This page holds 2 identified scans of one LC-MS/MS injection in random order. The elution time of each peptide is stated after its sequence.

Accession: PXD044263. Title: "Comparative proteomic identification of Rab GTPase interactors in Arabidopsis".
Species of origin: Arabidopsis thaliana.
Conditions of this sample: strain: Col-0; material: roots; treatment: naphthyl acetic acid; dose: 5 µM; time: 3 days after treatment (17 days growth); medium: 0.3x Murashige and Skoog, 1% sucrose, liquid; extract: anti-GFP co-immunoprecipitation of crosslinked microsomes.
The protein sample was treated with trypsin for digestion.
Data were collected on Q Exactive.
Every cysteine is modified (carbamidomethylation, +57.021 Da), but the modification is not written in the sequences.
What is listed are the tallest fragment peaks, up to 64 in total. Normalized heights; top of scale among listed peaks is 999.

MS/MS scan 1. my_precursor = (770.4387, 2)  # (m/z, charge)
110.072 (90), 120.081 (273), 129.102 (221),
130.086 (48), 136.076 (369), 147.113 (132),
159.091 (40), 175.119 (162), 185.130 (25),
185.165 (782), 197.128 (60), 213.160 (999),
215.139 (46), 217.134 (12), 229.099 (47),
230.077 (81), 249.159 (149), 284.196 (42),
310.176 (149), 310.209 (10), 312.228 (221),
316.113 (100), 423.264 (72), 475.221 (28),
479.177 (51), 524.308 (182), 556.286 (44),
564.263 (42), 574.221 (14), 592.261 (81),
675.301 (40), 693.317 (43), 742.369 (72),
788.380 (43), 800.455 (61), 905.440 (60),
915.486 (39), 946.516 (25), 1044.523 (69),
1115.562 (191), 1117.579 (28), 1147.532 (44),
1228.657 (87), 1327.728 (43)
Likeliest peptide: VLVIAEDYITLYK
How sure: confident, 99%
Labelled peaks:
mz,ion
213.16,b2
185.17,a2
136.08,imm(Y)
312.23,b3
129.10,y1-H2O
1115.56,y9
524.31,y4
310.18,y2
147.11,y1
316.11,int AED
423.26,y3
1044.52,y8
800.46,y6
197.13,int IT-H2O
479.18,int AEDY
130.09,y1-NH3
215.14,int IT
284.20,int VIA
915.49,y7
185.13,int IA
RT: 79.3 min

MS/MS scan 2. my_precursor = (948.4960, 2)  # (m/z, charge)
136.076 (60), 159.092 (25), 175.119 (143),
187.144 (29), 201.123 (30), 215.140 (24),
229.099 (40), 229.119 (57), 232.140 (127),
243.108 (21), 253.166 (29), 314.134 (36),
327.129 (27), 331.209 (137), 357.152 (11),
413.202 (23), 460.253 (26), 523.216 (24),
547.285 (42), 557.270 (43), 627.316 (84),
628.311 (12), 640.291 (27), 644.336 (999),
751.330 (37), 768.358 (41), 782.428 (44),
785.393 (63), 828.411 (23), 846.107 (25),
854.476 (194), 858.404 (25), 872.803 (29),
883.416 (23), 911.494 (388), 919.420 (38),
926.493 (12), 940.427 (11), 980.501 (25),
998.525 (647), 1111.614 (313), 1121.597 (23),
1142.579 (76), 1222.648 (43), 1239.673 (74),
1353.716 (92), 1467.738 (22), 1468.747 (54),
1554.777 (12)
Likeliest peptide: LDLSNNQLSGPIPSEVGR
How sure: confident, 99%
Labelled peaks:
mz,ion
644.34,y6
998.53,y10
911.49,y9
1111.61,y11
854.48,y8
175.12,y1
331.21,y3
232.14,y2
1353.72,y13
627.32,y6-NH3
1239.67,y12
229.12,b2
1222.65,y12-NH3
547.29,y5
768.36,b7-NH3
314.13,int PSE
201.12,a2
640.29,b6-NH3
460.25,y4
413.20,int PSEV
243.11,int NQ
1554.78,y15
357.15,int NNQ
RT: 63.0 min